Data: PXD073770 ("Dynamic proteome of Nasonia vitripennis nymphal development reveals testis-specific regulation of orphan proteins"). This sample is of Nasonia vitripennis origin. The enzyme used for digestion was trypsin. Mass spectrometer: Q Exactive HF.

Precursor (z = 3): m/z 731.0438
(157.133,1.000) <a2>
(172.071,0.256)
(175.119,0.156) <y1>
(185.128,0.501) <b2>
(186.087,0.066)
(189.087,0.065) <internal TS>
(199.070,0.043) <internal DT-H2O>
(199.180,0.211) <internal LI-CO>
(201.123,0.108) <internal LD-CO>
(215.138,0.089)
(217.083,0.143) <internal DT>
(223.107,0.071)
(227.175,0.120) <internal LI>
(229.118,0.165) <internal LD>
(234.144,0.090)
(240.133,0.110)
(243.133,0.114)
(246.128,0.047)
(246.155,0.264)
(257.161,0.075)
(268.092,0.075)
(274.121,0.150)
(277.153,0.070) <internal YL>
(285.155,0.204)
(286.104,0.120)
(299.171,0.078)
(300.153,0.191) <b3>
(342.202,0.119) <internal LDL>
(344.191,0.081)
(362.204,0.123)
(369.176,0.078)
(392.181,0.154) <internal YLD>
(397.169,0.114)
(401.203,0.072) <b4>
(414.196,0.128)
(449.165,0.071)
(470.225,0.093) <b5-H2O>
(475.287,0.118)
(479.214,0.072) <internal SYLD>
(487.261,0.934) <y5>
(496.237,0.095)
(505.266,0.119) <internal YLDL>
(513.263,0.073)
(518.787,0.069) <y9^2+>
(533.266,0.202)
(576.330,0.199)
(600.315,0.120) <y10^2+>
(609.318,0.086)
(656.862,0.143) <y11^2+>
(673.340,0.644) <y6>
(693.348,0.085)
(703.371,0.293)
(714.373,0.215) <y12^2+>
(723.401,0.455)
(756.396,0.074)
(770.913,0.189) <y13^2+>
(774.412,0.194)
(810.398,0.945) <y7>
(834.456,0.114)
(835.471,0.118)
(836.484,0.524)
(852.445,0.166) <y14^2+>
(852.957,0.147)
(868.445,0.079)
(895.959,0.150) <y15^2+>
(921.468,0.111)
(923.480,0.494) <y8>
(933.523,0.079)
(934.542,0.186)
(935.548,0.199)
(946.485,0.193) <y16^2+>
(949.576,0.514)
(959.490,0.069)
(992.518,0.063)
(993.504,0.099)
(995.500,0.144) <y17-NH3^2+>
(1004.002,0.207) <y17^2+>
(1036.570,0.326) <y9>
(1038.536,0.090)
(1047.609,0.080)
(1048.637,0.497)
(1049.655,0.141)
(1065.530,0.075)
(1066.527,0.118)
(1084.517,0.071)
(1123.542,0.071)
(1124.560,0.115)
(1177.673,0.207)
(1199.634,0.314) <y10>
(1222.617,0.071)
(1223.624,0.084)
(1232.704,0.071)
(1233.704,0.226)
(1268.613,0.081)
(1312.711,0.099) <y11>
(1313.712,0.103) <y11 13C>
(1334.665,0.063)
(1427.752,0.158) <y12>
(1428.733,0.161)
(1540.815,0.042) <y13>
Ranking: {"ALDTSYLDLYLIHWPGASR": "99%"}
Modified residues: none
Elemental formula: C102H151N25O29
Monoisotopic mass: 2190.1110 Da
Backbone bonds with an ion: 14 of 18
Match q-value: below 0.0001
Precursor neutral mass: 2190.110 Da
Residues whose order the peaks leave open: A1-L2, P15-S18
Another precursor seems to contribute: GNLEVLLFTLQSK (2+), giving b2 = 172.071, y2 = 234.144, b3 = 285.155, y3 = 362.204, b4 = 414.196, y4 = 475.287, b5 = 513.263, y5 = 576.330, y6 = 723.401, y7 = 836.484, y8 = 949.576, y9 = 1048.637, y10 = 1177.673